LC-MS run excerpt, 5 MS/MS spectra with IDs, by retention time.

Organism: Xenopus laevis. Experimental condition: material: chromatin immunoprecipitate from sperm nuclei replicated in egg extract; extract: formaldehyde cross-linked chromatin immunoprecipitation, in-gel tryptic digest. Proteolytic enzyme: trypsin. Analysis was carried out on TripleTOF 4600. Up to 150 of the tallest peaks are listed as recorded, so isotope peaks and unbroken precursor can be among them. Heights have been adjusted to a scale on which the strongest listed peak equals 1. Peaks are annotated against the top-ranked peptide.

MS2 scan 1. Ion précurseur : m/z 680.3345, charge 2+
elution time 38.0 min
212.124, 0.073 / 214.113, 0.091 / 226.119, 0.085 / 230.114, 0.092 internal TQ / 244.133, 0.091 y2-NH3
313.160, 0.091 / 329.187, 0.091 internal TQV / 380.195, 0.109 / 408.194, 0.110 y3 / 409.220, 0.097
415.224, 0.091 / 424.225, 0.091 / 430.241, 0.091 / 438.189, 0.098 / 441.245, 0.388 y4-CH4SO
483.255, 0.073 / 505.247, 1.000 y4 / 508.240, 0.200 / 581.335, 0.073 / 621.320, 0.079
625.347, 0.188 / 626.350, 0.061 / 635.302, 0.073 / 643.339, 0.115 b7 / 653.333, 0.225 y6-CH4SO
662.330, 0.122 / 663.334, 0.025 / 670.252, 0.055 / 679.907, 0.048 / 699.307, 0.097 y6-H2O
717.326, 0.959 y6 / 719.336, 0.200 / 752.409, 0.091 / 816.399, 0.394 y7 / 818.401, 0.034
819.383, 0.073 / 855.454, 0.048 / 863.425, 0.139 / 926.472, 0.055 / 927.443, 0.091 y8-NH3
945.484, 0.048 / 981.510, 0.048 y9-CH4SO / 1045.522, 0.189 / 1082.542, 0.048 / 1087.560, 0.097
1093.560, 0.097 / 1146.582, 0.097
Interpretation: AAATTQVPDPM(ox)NK (90%)
Formula: C56H94N16O21S | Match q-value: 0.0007

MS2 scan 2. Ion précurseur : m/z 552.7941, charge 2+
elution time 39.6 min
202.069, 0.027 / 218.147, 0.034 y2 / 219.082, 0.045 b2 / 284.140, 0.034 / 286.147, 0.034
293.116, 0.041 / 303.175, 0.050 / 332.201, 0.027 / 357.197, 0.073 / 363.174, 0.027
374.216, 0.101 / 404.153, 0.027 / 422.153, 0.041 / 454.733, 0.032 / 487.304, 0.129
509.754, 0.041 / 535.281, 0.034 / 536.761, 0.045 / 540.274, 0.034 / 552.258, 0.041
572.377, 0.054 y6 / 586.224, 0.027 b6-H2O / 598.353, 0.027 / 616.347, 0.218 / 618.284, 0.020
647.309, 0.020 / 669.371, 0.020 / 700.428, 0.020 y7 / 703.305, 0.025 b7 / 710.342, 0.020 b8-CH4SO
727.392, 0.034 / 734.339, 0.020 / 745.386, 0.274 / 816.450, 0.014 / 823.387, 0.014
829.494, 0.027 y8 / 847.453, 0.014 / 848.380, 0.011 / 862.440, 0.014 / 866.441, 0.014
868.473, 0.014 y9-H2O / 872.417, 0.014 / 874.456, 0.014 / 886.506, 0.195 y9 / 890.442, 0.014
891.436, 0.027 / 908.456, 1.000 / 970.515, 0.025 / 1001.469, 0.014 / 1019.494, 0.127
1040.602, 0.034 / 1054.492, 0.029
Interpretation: AM(ox)GEQAVALAK (90%)
Formula: C46H81N13O16S | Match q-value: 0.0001 | Organism: Xenopus laevis

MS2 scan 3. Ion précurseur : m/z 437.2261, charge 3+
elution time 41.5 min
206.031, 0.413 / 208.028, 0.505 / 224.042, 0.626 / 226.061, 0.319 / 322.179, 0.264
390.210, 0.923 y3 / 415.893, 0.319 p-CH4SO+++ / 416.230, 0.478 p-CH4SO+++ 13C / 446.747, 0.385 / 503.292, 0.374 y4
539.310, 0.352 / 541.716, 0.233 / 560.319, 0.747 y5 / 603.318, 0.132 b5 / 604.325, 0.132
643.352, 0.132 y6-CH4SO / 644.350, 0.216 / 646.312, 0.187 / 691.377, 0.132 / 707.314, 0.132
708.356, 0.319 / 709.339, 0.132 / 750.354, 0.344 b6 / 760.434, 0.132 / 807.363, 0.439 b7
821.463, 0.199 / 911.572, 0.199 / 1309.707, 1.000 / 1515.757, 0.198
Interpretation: KVDLM(ox)M(ox)GINTR (90%)
Formula: C53H96N16O18S2 | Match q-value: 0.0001 | Organism: Xenopus laevis

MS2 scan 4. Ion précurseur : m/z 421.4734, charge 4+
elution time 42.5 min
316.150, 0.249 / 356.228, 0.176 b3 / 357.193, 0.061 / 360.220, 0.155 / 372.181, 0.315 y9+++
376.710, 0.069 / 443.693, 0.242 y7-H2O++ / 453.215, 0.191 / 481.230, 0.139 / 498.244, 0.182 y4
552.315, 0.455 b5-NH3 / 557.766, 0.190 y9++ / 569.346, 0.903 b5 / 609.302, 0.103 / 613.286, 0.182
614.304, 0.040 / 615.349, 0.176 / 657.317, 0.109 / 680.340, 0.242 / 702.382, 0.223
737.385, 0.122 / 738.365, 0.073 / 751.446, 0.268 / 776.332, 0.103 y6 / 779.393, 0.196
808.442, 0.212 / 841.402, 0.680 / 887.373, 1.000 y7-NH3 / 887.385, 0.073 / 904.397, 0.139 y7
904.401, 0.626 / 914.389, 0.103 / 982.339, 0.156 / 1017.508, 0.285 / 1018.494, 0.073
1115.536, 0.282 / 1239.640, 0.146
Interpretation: KQVVNPLQYDEHGR (90%)
Formula: C73H115N23O23 | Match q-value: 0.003

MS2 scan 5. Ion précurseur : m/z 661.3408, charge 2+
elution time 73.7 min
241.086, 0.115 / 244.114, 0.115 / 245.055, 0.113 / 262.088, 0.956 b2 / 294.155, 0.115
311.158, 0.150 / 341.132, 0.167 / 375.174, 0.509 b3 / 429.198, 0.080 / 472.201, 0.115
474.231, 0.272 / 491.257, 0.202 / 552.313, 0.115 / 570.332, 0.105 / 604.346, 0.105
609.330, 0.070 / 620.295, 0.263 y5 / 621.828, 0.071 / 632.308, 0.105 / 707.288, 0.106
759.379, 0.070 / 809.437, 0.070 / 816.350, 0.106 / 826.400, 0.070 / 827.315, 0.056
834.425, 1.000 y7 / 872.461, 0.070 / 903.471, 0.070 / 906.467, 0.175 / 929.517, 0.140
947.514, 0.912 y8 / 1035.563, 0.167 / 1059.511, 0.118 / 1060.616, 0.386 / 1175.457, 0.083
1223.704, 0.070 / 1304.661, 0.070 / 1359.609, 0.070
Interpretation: NM(ox)LLTLEQESK (90%)
Formula: C55H96N14O21S | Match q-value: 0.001